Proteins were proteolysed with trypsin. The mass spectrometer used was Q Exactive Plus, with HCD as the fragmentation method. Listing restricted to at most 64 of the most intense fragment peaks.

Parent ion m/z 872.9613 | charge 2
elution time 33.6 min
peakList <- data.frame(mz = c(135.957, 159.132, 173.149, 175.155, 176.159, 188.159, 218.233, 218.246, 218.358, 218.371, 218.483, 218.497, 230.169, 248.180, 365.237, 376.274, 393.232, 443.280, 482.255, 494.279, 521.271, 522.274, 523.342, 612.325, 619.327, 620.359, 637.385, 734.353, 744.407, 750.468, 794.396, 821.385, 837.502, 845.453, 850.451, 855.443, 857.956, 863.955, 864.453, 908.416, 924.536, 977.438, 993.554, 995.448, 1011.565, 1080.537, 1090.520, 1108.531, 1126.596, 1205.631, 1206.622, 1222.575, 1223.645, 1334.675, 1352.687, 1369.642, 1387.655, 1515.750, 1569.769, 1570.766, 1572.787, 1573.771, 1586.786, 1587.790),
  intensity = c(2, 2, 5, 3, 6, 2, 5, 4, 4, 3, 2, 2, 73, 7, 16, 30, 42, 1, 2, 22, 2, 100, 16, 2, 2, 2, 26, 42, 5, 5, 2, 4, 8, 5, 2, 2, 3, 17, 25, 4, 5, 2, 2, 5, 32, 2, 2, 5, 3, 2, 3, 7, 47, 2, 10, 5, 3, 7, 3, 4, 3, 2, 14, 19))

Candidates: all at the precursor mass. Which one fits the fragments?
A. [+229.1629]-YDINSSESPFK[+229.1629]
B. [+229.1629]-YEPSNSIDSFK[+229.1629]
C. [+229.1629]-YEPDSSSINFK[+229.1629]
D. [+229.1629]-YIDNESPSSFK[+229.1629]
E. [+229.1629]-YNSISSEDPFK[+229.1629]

(C)
Per candidate, the matched b and y ions number 7 for A, 11 for B, 21 for C, 6 for D and 7 for E.

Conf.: 99%
Assignments:
  230.169 intact tag
  365.237 a1
  376.274 y1
  393.232 b1
  494.279 a2
  522.274 b2
  523.342 y2
  612.325 y9++
  619.327 b3
  620.359 y3-NH3
  637.385 y3
  734.353 b4
  750.468 y4
  821.385 b5
  837.502 y5
  863.955 parent-H2O++
  864.453 parent-NH3++
  908.416 b6
  924.536 y6
  977.438 b7-H2O
  993.554 y7-H2O
  995.448 b7
  1011.565 y7
  1080.537 a8
  1090.520 b8-H2O
  1108.531 b8
  1126.596 y8
  1205.631 y9-H2O
  1206.622 y9-NH3
  1222.575 b9
  1223.645 y9
  1334.675 y10-H2O
  1352.687 y10
  1369.642 b10